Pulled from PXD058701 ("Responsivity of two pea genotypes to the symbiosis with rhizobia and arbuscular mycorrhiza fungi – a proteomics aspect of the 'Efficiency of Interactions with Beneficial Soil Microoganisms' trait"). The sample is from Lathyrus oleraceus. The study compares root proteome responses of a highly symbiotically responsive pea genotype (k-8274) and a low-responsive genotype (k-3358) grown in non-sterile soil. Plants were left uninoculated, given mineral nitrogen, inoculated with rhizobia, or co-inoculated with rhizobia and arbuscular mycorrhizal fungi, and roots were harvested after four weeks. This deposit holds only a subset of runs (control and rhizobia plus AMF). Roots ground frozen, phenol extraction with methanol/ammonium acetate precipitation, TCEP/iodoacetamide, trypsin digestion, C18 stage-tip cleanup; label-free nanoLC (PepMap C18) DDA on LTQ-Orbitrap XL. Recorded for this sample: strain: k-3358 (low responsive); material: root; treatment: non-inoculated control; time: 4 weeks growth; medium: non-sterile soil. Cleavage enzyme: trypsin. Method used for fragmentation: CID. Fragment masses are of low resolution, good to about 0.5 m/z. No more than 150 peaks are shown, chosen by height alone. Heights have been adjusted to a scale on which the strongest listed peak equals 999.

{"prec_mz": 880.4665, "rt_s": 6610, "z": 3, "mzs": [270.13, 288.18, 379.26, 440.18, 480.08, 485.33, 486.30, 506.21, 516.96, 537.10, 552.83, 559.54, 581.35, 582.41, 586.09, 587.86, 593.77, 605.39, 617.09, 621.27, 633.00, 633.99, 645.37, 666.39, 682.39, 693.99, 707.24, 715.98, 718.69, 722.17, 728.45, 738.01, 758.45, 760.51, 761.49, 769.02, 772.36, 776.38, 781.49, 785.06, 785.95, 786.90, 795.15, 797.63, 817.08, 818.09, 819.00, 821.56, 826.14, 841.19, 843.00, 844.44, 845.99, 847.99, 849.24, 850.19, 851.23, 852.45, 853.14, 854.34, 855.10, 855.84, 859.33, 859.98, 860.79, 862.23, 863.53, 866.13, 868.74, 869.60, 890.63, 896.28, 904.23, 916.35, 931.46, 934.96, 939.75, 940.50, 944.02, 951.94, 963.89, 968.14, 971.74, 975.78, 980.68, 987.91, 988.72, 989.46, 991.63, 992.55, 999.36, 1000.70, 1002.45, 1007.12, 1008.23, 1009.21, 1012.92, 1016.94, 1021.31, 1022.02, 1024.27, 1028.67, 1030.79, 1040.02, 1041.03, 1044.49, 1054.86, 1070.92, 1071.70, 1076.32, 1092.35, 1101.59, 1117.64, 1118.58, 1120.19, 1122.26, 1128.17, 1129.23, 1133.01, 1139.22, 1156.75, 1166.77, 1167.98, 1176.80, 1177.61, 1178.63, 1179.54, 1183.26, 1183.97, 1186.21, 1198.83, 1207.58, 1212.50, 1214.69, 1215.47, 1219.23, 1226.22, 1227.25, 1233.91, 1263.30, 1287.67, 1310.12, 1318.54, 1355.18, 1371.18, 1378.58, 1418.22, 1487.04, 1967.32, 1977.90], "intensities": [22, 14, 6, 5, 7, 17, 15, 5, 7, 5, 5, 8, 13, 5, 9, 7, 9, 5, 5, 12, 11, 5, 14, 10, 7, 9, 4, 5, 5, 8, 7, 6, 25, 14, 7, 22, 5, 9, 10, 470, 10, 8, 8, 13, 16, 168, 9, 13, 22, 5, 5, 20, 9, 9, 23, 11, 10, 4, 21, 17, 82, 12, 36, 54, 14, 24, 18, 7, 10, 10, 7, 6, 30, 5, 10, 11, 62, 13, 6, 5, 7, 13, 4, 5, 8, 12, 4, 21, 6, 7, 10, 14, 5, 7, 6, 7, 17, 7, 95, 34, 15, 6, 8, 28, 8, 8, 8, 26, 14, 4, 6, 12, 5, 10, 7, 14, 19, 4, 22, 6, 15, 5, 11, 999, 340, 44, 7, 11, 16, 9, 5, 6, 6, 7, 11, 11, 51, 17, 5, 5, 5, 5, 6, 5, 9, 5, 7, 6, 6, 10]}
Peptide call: TSVPDVYAVGDVATFPLKLYNDVR
Confidence: secure
Competing matches: none found
Elemental formula: C121H187N29O37
Precursor mass error: +5.1 ppm
Bonds covered: 7 of 23
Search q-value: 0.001
Precursor neutral mass: 2638.378 Da
Ions assigned:
- b3-H2O, 270.13
- y21+++, 785.06
- y22+++, 818.09
- y14++, 826.14
- y16++, 904.23
- y17++, 939.75
- b10, 989.46
- y18++, 1021.31
- y19++, 1070.92
- y21++, 1176.80
- y22++, 1226.22